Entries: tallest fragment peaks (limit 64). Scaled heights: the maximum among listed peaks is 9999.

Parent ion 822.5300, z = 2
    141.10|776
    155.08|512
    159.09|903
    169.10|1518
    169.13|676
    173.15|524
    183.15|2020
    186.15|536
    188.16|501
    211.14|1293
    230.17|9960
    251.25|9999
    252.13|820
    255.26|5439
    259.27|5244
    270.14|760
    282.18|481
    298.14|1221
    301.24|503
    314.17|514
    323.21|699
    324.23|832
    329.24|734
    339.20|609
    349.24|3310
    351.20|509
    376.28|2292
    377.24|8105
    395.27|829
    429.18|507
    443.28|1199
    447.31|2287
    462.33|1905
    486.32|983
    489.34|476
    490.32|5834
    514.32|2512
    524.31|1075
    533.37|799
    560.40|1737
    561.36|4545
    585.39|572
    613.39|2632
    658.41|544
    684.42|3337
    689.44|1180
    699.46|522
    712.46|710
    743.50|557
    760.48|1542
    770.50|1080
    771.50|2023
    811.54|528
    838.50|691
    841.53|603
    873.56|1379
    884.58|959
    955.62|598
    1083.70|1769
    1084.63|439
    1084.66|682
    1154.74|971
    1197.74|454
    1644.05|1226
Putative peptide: [+229.1629]-FIAPILAEIAK[+229.1629]
Certainty: 99%
PTMs: a TMT 6/10/11-plex tag on the N-terminus and a TMT 6/10/11-plex tag on K11 | Chemical formula: C74[13C]8H136N14[15N]2O18 | Error: +1.6 ppm | Share of listed intensity explained: 53% | Residues the ladder does not order: none
Peaks accounted for:
    141.10|776 <?>
    155.08|512 <?>
    159.09|903 <?>
    169.10|1518 <?>
    169.13|676 <?>
    173.15|524 <?>
    183.15|2020 <?>
    186.15|536 <?>
    188.16|501 <?>
    211.14|1293 <?>
    230.17|9960 <tag ion>
    251.25|9999 <?>
    252.13|820 <?>
    255.26|5439 <?>
    259.27|5244 <?>
    270.14|760 <?>
    282.18|481 <internal IAP>
    298.14|1221 <?>
    301.24|503 <?>
    314.17|514 <internal LAE>
    323.21|699 <?>
    324.23|832 <internal PIL>
    329.24|734 <?>
    339.20|609 <?>
    349.24|3310 <a(1)>
    351.20|509 <?>
    376.28|2292 <y(1)>
    377.24|8105 <b(1)>
    395.27|829 <internal IAPI>
    429.18|507 <?>
    443.28|1199 <?>
    447.31|2287 <y(2)>
    462.33|1905 <a(2)>
    486.32|983 <?>
    489.34|476 <?>
    490.32|5834 <b(2)>
    514.32|2512 <?>
    524.31|1075 <internal PILAE>
    533.37|799 <a(3)>
    560.40|1737 <y(3)>
    561.36|4545 <b(3)>
    585.39|572 <?>
    613.39|2632 <?>
    658.41|544 <b(4)>
    684.42|3337 <?>
    689.44|1180 <y(4)>
    699.46|522 <?>
    712.46|710 <?>
    743.50|557 <a(5)>
    760.48|1542 <y(5)>
    770.50|1080 <?>
    771.50|2023 <b(5)>
    811.54|528 <?>
    838.50|691 <?>
    841.53|603 <?>
    873.56|1379 <y(6)>
    884.58|959 <b(6)>
    955.62|598 <b(7)>
    1083.70|1769 <y(8)>
    1084.63|439 <?>
    1084.66|682 <b(8)>
    1154.74|971 <y(9)>
    1197.74|454 <b(9)>
    1644.05|1226 <precursor>

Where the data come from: Sample species: Lathyrus oleraceus subsp. oleraceus. Experimental condition: material: seed protein isolate. Cleaved with trypsin. Which instrument? Q Exactive.